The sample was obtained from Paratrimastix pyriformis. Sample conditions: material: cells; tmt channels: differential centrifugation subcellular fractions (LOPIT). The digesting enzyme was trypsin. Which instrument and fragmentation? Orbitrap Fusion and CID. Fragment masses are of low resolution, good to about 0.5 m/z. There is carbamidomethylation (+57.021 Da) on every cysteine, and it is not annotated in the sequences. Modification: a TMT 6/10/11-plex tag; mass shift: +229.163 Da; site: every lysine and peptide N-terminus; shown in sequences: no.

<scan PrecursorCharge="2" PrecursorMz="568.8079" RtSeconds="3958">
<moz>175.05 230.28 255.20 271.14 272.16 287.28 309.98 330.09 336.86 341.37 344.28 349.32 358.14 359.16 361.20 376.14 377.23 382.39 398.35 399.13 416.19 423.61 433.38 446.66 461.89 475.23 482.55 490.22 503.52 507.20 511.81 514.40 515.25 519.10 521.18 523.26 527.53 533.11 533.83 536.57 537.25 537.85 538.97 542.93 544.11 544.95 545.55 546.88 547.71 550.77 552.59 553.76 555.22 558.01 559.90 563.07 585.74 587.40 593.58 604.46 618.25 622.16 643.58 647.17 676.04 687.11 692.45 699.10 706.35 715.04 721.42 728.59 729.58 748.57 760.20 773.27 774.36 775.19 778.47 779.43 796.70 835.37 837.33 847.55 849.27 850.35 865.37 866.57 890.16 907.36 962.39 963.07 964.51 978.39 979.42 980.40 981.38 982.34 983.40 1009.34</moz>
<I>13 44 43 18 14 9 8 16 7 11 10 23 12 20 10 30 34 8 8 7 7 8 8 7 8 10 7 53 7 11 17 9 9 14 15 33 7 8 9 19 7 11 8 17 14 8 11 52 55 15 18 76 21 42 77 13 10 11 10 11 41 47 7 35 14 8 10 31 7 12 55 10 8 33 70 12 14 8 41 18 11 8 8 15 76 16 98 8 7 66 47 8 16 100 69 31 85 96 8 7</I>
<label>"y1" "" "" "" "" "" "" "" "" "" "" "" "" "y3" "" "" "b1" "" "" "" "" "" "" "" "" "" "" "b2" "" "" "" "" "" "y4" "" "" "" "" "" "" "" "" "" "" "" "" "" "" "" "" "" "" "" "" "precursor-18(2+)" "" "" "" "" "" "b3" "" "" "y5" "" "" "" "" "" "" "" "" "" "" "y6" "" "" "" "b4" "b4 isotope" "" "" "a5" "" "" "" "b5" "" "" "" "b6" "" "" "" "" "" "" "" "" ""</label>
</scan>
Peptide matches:
* FLQCSPR (near certain, 99%)
Modifications: only the fixed ones
Chemical formula: C47[13C]4H82N13[15N]O13S
Calculated monoisotopic mass: 1135.6011 Da
Share of listed intensity explained: 24%
Bonds covered: 6 of 6
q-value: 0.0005
Precursor neutral mass: 1135.601 Da
Residues the ladder does not order: none